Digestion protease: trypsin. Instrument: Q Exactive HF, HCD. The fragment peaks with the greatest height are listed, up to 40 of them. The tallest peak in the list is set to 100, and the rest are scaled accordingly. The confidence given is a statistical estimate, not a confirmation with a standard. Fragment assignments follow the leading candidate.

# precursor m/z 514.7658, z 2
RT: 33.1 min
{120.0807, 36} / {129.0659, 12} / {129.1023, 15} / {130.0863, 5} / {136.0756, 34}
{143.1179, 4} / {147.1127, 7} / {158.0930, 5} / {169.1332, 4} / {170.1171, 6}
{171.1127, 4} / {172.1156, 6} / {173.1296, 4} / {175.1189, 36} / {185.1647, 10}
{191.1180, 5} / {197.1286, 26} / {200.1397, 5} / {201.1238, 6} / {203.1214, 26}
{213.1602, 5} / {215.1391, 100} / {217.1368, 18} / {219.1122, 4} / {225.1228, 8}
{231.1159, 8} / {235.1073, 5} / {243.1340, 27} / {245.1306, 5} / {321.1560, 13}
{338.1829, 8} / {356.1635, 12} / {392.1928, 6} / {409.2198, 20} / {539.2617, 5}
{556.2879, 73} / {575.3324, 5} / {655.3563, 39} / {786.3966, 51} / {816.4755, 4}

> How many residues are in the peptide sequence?
Peptide length = 8 residues.

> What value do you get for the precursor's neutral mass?
Computed: 1027.517 Da. Method: (m/z − 1.00728) × 2.

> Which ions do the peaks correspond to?
120.0807 immonium F, 136.0756 immonium Y, 158.0930 y1-NH3, 175.1189 y1, 191.1180 int(FA-CO), 203.1214 int(MV-CO), 215.1391 a2, 217.1368 int(IM-CO), 219.1122 int(FA), 225.1228 b2-H2O, 231.1159 int(MV), 235.1073 int(AY), 243.1340 b2, 245.1306 int(IM), 321.1560 y2-NH3, 338.1829 y2, 356.1635 b3-H2O, 392.1928 y3-NH3, 409.2198 y3, 539.2617 y4-NH3, 556.2879 y4, 655.3563 y5, 786.3966 y6

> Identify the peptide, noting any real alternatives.
EIMVFAYR
Certainty: secure, 99%

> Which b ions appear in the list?
b2.

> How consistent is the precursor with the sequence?
The calculated m/z is 514.7653, so the error is +0.9 ppm.

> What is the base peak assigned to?
What appears at m/z 215.1391 is a2, namely the first 2 residues (EI), charge 1+, minus CO.

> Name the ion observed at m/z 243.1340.
Identity of m/z 243.1340: b2 - the first 2 residues (EI), charge 1+.